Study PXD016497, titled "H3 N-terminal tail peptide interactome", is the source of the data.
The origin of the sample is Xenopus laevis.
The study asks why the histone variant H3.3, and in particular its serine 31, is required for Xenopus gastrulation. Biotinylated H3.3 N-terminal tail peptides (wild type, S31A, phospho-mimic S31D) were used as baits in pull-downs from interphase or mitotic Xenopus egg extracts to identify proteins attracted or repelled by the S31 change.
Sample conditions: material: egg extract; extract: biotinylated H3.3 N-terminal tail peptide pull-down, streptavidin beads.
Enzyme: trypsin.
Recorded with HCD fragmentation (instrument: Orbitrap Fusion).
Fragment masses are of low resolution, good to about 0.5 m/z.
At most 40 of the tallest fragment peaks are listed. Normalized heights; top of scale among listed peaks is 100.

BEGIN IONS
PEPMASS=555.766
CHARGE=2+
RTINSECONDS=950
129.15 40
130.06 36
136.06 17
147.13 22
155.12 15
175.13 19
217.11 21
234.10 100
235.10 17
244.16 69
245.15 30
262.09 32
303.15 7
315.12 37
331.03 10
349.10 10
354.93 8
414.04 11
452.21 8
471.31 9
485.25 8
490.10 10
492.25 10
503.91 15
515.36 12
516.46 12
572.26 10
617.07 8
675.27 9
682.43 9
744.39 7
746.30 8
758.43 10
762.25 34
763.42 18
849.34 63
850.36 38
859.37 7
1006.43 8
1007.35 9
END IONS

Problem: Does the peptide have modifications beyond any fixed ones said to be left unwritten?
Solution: No, none to report.

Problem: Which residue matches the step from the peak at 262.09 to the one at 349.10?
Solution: Difference 87.01, in line with serine (S) (residue mass 87.03).

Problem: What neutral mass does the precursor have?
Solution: From (m/z − 1.00728) × 2 we get 1109.517 Da.

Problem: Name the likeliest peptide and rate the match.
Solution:
1. NFSSCSAVAPK (0.99)

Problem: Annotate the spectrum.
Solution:
ion	m/z
y1	147.13
a2	234.10
y2	244.16
b2	262.09
y3	315.12
b3-H2O	331.03
b3	349.10
y5	485.25
y6	572.26
y7	675.27
y8-H2O	744.39
y8	762.25
y8 isotope	763.42
y9	849.34
y9 isotope	850.36

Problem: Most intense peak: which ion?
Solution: m/z 234.10 is a2: the first 2 residues (NF), charge 1+, minus CO.

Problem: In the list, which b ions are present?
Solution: b2 and b3.